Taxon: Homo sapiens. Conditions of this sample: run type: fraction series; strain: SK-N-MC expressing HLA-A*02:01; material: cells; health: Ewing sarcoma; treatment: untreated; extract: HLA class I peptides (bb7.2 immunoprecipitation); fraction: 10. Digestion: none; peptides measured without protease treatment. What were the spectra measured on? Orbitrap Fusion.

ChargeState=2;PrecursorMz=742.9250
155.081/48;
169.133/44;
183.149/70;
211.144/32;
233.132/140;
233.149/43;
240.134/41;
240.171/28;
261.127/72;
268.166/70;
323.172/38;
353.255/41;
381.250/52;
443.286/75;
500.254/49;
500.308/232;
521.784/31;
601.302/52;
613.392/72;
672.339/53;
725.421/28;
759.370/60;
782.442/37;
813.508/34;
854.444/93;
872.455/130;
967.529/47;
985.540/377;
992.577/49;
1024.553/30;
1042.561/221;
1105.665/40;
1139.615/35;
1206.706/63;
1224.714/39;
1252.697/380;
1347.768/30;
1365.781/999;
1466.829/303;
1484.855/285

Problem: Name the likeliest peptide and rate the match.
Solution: M(+15.99)LPAATASLLGPLLT [99%]

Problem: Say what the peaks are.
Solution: 155.081 [internal GP]; 183.149 [internal LP-CO]; 211.144 [internal LP]; 233.132 [a2]; 233.149 [y2]; 240.134 [internal PAA]; 261.127 [b2]; 268.166 [internal LGP]; 381.250 [internal LLGP]; 443.286 [y4]; 500.254 [b5]; 500.308 [y5]; 601.302 [b6]; 613.392 [y6]; 672.339 [b7]; 759.370 [b8]; 813.508 [y8]; 854.444 [b9-H2O]; 872.455 [b9]; 967.529 [b10-H2O]; 985.540 [b10]; 1024.553 [b11-H2O]; 1042.561 [b11]; 1139.615 [b12]; 1206.706 [y13-H2O]; 1224.714 [y13]; 1252.697 [b13]; 1347.768 [b14-H2O]; 1365.781 [b14]

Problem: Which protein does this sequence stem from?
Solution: Procollagen C-endopeptidase enhancer 1 (PCOLCE, Q15113), residues 1 to 15.

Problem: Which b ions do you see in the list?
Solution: b2, b5, b6, b7, b8, b9, b10, b11, b12, b13 and b14.

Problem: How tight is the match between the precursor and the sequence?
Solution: theoretical_mz=742.9233; error=+2.3 ppm.

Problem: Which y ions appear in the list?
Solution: y2, y4, y5, y6, y8 and y13.